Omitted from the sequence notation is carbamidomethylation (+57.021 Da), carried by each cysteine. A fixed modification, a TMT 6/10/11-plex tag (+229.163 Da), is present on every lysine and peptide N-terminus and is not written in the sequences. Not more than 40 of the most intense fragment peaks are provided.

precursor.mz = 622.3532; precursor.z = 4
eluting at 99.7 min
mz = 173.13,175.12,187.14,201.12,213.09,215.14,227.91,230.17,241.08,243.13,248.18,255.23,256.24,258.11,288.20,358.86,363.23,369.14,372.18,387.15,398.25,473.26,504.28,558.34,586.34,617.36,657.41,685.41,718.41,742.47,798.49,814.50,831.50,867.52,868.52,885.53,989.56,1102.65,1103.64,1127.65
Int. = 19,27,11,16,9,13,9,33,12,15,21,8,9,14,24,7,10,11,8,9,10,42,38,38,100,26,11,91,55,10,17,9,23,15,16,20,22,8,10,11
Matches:
1) GEGLVLSLEEQLSALTLSELR	firm
Mods: only the fixed ones
Molecular formula: C106[13C]4H189N26[15N]O37
Theoretical neutral mass: 2485.3842 Da
Error: -0.2 ppm
Explained intensity: 85%
Backbone bonds with an ion: 14 of 20
Species: Homo sapiens
Neutral mass: 2485.384 Da
Fragment matches: {"int(LS-CO)": 173.13, "y1": 175.12, "int(LT-CO)": 187.14, "int(LS)": 201.12, "int(LT)": 215.14, "intact tag": 230.17, "int(LE)": 243.13, "int(EQ)": 258.11, "y2": 288.20, "int(EEQ-H2O)": 369.14, "int(LEE)": 372.18, "int(EEQ)": 387.15, "b3": 473.26, "y4": 504.28, "a4": 558.34, "b4": 586.34, "y5": 617.36, "a5": 657.41, "b5": 685.41, "y6": 718.41, "b6": 798.49, "y7": 831.50, "b7-H2O": 867.52, "b7-H2O M+1": 868.52, "b7": 885.53, "y9": 989.56, "y10": 1102.65, "b9": 1127.65}

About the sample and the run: The specimen is from Homo sapiens. Conditions of this sample: strain: HEK293; material: cell lysate; treatment: anti-myc co-immunoprecipitation (PMP22 bait); extract: anti-myc immunoprecipitate; method: TMT 6-plex, MudPIT LC-MS/MS. The digest was prepared with trypsin. Frag. method: HCD.